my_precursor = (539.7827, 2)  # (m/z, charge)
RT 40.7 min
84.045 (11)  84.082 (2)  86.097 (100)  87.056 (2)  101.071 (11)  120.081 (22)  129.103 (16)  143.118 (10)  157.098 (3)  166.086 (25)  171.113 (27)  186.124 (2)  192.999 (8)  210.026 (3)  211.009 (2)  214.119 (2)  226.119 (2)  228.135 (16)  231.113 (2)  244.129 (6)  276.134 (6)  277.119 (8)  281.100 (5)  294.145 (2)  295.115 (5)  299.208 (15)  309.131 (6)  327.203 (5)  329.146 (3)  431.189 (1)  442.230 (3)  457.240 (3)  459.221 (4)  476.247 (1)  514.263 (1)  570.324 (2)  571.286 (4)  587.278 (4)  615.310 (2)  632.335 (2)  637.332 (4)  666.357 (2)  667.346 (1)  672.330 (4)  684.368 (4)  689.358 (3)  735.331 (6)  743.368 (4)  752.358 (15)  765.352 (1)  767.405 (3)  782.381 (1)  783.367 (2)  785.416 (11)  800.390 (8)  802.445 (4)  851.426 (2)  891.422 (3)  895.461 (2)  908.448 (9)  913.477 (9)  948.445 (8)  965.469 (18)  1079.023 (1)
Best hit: LGGVDKNTQF
How sure: very strong
Mods: none; Calculated monoisotopic mass: 1077.5455 Da; Share of listed intensity explained: 84%; Bond coverage: 9 of 9; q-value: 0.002; Protein match: Uncharacterized protein (GEV33_013914, A0A8J6H6Z1); Neutral mass: 1077.551 Da
Ion assignments: imm. Q-NH3 at 84.045; imm. K-NH3 at 84.082; imm. L/I at 86.097; imm. N at 87.056; imm. Q at 101.071; imm. F at 120.081; int(GV-CO) at 129.103; a2 at 143.118; int(GV) at 157.098; y1 at 166.086; b2 at 171.113; int(GGV) at 214.119; b3 at 228.135; int(DK) at 244.129; y2-H2O at 276.134; y2-NH3 at 277.119; y2 at 294.145; a4 at 299.208; b4 at 327.203; int(GGVD) at 329.146; b5 at 442.230; b9++ at 457.240; int(DKNT) at 459.221; b6 at 570.324; y5 at 637.332; b7-H2O at 666.357; b7-NH3 at 667.346; b7 at 684.368; y6-NH3 at 735.331; y6 at 752.358; b8-H2O at 767.405; b8 at 785.416; y7 at 851.426; y8-NH3 at 891.422; b9-H2O at 895.461; y8 at 908.448; b9 at 913.477; y9-NH3 at 948.445; y9 at 965.469

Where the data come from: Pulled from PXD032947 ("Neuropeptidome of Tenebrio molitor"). Organism: Tenebrio molitor. The peptides under study were measured in the absence of a protease digestion step. MS used: Q Exactive.